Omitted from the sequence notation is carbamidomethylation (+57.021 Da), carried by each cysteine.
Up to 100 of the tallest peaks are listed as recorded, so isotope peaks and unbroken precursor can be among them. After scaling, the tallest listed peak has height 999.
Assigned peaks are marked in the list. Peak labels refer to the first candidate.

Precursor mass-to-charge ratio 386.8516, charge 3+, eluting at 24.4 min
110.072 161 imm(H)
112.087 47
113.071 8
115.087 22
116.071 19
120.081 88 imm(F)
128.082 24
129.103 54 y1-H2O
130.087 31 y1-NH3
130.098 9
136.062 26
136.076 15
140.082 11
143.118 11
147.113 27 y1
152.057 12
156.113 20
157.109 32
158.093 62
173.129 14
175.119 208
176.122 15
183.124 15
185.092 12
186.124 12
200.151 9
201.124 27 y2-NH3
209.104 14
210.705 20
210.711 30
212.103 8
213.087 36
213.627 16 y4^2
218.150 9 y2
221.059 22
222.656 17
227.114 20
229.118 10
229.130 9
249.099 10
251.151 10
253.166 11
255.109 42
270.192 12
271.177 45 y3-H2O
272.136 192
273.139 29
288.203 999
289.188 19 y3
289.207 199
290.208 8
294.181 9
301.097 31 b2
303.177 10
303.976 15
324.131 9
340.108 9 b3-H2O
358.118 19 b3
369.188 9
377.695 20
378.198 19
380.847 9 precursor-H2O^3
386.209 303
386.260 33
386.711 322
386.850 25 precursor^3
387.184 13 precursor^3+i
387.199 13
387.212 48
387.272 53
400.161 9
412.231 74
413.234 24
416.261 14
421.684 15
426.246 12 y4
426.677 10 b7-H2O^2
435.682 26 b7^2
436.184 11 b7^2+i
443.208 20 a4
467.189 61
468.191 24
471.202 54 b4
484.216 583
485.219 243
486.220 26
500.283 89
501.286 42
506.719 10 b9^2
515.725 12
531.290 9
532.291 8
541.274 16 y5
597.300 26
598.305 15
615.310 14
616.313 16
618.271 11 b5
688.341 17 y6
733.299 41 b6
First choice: HM(+31.99)GLFDHAAK (confidence 75%)
Measured neutral mass: 1157.533 Da

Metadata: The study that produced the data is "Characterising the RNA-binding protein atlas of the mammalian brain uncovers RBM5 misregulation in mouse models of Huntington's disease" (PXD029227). Source species: Mus musculus. Sample conditions: material: brain hemisphere dissociated cells; genotype: wild type (R6/2 littermate); treatment: UV cross-linked (254 nm); extract: oligo(dT) pull-down of RNA-bound peptides; method: Q Exactive HF, C18 nanoLC, DDA. The peptides result from digestion with trypsin. Fragmentation type: HCD.